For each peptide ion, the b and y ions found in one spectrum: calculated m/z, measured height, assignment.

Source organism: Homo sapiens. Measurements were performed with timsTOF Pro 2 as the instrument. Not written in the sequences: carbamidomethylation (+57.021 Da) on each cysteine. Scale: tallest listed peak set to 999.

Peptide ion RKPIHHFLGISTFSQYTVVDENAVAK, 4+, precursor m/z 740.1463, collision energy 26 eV
- 317.218|374 [y3]
- 502.298|405 [y5]
- 515.309|433 [b8^2]
- 523.280|280 [y10^2]
- 600.362|314 [b10^2]
- 604.812|385 [y11^2]
- 631.341|141 [y6]
- 643.878|495 [b11^2]
- 712.357|427 [y13^2]
- 746.368|337 [y7]
- 767.936|444 [b13^2]
- 811.452|388 [b14^2]
- 845.436|999 [y8]
- 875.481|238 [b15^2]
- 944.505|328 [y9]
- 957.013|360 [b16^2]
- 964.984|57 [y18^2]
- 1007.536|289 [b17^2]
- 1045.552|776 [y10]
- 1057.071|447 [b18^2]
- 1208.616|309 [y11]

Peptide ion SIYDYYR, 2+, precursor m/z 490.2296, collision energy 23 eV
- 364.187|341 [b3]
- 479.214|137 [b4]
- 501.246|312 [y3]
- 616.273|320 [y4]
- 779.336|999 [y5]
- 892.420|238 [y6]

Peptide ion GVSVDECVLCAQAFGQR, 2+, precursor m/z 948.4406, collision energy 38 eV
- 360.199|410 [y3]
- 507.267|332 [y4]
- 578.305|999 [y5]
- 706.363|190 [y6]
- 747.298|209 [b7]
- 777.400|244 [y7]
- 846.366|206 [b8]
- 937.431|222 [y8]
- 959.450|249 [b9]
- 1050.515|268 [y9]
- 1119.481|354 [b10]
- 1149.583|265 [y10]
- 1190.518|244 [b11]
- 1309.614|91 [y11]
- 1389.614|415 [b13]
- 1553.683|233 [y13]

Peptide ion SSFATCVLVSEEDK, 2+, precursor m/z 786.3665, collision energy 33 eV
- 262.140|462 [y2]
- 322.140|999 [b3]
- 393.177|260 [b4]
- 494.225|160 [b5]
- 520.225|136 [y4]
- 607.257|564 [y5]
- 654.255|284 [b6]
- 706.325|368 [y6]
- 753.324|371 [b7]
- 819.409|278 [y7]
- 866.408|329 [b8]
- 918.478|338 [y8]
- 965.476|344 [b9]
- 1078.509|661 [y9]
- 1179.556|317 [y10]
- 1181.551|495 [b11]
- 1250.593|323 [y11]
- 1310.593|263 [b12]

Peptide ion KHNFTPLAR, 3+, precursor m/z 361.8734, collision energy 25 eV
- 228.650|474 [y4^2]
- 246.156|338 [y2]
- 266.161|294 [b2]
- 359.240|415 [y3]
- 380.204|279 [b3]
- 456.293|999 [y4]
- 527.273|151 [b4]
- 557.341|246 [y5]
- 628.320|95 [b5]

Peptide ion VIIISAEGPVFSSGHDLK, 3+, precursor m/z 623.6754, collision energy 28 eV
- 372.188|999 [y7^2]
- 636.815|744 [y12^2]
- 672.333|216 [y13^2]
- 715.849|849 [y14^2]
- 743.368|649 [y7]
- 772.391|505 [y15^2]
- 828.933|133 [y16^2]
- 880.514|694 [b9]
- 885.475|821 [y17^2]
- 890.437|705 [y8]
- 1086.558|405 [y10]
- 1143.579|788 [y11]

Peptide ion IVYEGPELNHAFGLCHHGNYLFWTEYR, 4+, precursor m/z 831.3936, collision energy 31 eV
- 213.160|795 [b2]
- 376.223|574 [b3]
- 467.225|651 [y3]
- 505.266|453 [b4]
- 562.287|729 [b5]
- 568.273|751 [y4]
- 612.306|878 [b11^2]
- 674.820|927 [y10^2]
- 743.349|530 [y11^2]
- 811.879|828 [y12^2]
- 901.420|999 [y6]
- 1014.504|508 [y7]
- 1050.481|822 [y16^2]
- 1085.999|497 [y17^2]
- 1154.529|359 [y18^2]
- 1155.031|756 [b20^2]
- 1268.092|568 [y20^2]

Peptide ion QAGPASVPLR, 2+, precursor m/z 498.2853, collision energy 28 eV
- 288.203|566 [y2]
- 385.256|301 [y3]
- 484.324|433 [y4]
- 571.356|713 [y5]
- 642.393|485 [y6]
- 739.446|999 [y7]
- 796.468|367 [y8]

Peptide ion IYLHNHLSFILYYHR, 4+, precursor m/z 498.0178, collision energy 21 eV
- 312.178|518 [y2]
- 446.245|508 [b7^2]
- 475.241|247 [y3]
- 489.761|771 [b8^2]
- 563.296|325 [b9^2]
- 619.838|563 [b10^2]
- 638.305|446 [y4]
- 674.862|267 [y10^2]
- 676.380|417 [b11^2]
- 731.883|999 [y11^2]
- 751.389|228 [y5]
- 778.399|254 [b6]
- 864.473|417 [y6]
- 891.484|358 [b7]
- 1238.668|306 [b10]

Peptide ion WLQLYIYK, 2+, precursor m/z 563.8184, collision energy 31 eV
- 310.176|999 [y2]
- 423.260|807 [y3]
- 541.313|503 [b4]
- 586.324|88 [y4]
- 699.408|951 [y5]
- 827.466|839 [y6]
- 940.550|943 [y7]

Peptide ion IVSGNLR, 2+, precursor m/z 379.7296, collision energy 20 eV
- 213.160|164 [b2]
- 402.246|92 [y3]
- 459.267|142 [y4]
- 471.256|58 [b5]
- 546.299|999 [y5]
- 645.368|392 [y6]

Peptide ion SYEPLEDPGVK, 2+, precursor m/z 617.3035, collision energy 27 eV
- 246.181|792 [y2]
- 251.103|448 [b2]
- 380.145|472 [b3]
- 400.255|714 [y4]
- 477.198|138 [b4]
- 515.282|694 [y5]
- 644.325|596 [y6]
- 757.409|674 [y7]
- 854.462|999 [y8]
- 983.504|620 [y9]

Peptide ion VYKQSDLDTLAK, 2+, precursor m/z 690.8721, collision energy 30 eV
- 218.150|999 [y2]
- 519.293|982 [b4]
- 660.393|417 [y6]
- 721.352|559 [b6]
- 775.420|531 [y7]
- 862.452|405 [y8]
- 949.463|308 [b8]
- 990.510|725 [y9]
- 1118.605|508 [y10]
- 1163.594|685 [b10]

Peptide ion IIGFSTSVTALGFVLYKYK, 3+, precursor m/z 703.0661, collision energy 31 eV
- 601.334|451 [y4]
- 651.876|647 [y11^2]
- 714.419|459 [y5]
- 744.927|555 [y13^2]
- 795.451|779 [y14^2]
- 838.967|441 [y15^2]
- 912.501|612 [y16^2]
- 941.011|999 [y17^2]
- 960.555|85 [y7]
- 977.530|75 [b10]
- 997.554|348 [y18^2]
- 1017.577|522 [y8]
- 1130.661|363 [y9]
- 1201.698|139 [y10]
- 1302.746|217 [y11]